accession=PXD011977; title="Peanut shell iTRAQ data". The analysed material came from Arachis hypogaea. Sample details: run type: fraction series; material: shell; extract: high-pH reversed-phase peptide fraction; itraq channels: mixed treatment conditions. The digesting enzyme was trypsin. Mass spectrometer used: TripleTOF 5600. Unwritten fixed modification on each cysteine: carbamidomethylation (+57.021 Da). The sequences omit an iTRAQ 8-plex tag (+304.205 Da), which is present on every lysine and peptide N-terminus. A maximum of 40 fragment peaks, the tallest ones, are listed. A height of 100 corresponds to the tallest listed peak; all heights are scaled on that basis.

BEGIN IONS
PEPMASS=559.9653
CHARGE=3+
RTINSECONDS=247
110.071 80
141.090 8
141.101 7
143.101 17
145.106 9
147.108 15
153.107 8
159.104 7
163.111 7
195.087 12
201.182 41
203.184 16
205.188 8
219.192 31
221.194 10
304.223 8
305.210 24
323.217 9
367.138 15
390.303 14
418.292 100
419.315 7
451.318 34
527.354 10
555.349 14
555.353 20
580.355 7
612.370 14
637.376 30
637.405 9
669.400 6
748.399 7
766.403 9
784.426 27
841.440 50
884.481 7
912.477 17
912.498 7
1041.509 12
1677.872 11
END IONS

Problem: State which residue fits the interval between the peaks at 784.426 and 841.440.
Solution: Delta = 57.014; match: glycine (G) (residue mass 57.021).

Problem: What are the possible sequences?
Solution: IHGGDGAEGEK, probability 99%

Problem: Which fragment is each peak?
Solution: 451.318 y1 +K, 580.355 y2 +E, 637.376 y3 +G, 418.292 b1 +I, 555.353 b2 +H, 612.370 b3 +G, 669.400 b4 +G, 784.426 b5 +D, 841.440 b6 +G, 912.477 b7 +A, 1041.509 b8 +E, 748.399 y4-H2O, 766.403 b5-H2O, 390.303 a1, 527.354 a2, 884.481 a7, 195.087 internal-HG, 110.071 imm(H), 305.210 intact tag

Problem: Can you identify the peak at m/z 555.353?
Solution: The identity of the m/z 555.353 peak is b2: the first 2 residues (IH), charge 1+.

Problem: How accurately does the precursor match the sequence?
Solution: Theory gives m/z 559.9721; the error is then -12.1 ppm.

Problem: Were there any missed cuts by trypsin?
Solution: Missed cleavages: none.

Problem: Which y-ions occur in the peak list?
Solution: y1, y2 and y3.